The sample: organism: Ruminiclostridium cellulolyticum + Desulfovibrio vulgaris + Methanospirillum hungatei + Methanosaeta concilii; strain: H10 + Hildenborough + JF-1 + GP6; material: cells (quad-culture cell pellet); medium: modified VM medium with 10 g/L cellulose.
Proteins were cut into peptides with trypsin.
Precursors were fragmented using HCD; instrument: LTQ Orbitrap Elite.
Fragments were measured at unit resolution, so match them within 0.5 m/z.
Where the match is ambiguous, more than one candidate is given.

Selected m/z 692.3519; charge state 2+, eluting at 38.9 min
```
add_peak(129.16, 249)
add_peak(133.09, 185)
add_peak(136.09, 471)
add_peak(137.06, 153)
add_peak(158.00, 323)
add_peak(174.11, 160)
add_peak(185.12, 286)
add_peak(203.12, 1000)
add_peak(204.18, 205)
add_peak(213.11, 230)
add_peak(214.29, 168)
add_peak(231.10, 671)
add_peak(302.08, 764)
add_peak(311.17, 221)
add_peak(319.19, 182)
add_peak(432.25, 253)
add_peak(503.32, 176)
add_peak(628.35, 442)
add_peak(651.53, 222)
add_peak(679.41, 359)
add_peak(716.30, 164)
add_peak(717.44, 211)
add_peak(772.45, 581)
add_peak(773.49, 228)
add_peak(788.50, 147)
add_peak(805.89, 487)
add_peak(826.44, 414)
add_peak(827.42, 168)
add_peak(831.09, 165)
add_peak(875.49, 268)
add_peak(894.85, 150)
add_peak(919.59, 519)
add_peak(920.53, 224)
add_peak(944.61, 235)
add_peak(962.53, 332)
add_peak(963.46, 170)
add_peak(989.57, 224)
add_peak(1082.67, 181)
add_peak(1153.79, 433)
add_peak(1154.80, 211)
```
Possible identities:
1. MVAYFGSPVIDGK	0.99
PTMs: none | Calculated monoisotopic mass: 1382.6904 Da | Protein: Carbohydrate-binding family 9 (Ccel_3463, B8I288) | Location: 147-159 | Taxon: Ruminiclostridium cellulolyticum | Observed mass: 1382.689 Da | Stretches of unproven order: M1-V2, G6-S7, P8-V9, G12-K13
Identified fragments:
```
add_peak(129.16, 249) = y1-H2O
add_peak(133.09, 185) = n/a
add_peak(136.09, 471) = imm. Y
add_peak(137.06, 153) = n/a
add_peak(158.00, 323) = n/a
add_peak(174.11, 160) = n/a
add_peak(185.12, 286) = n/a
add_peak(203.12, 1000) = a2
add_peak(204.18, 205) = y2
add_peak(213.11, 230) = b2-H2O
add_peak(214.29, 168) = n/a
add_peak(231.10, 671) = b2
add_peak(302.08, 764) = b3
add_peak(311.17, 221) = n/a
add_peak(319.19, 182) = y3
add_peak(432.25, 253) = y4
add_peak(503.32, 176) = n/a
add_peak(628.35, 442) = y6
add_peak(651.53, 222) = n/a
add_peak(679.41, 359) = n/a
add_peak(716.30, 164) = n/a
add_peak(717.44, 211) = n/a
add_peak(772.45, 581) = y8
add_peak(773.49, 228) = y8 iso1
add_peak(788.50, 147) = n/a
add_peak(805.89, 487) = n/a
add_peak(826.44, 414) = n/a
add_peak(827.42, 168) = n/a
add_peak(831.09, 165) = n/a
add_peak(875.49, 268) = n/a
add_peak(894.85, 150) = n/a
add_peak(919.59, 519) = y9
add_peak(920.53, 224) = y9 iso1
add_peak(944.61, 235) = n/a
add_peak(962.53, 332) = n/a
add_peak(963.46, 170) = n/a
add_peak(989.57, 224) = n/a
add_peak(1082.67, 181) = y10
add_peak(1153.79, 433) = y11
add_peak(1154.80, 211) = y11 iso1
```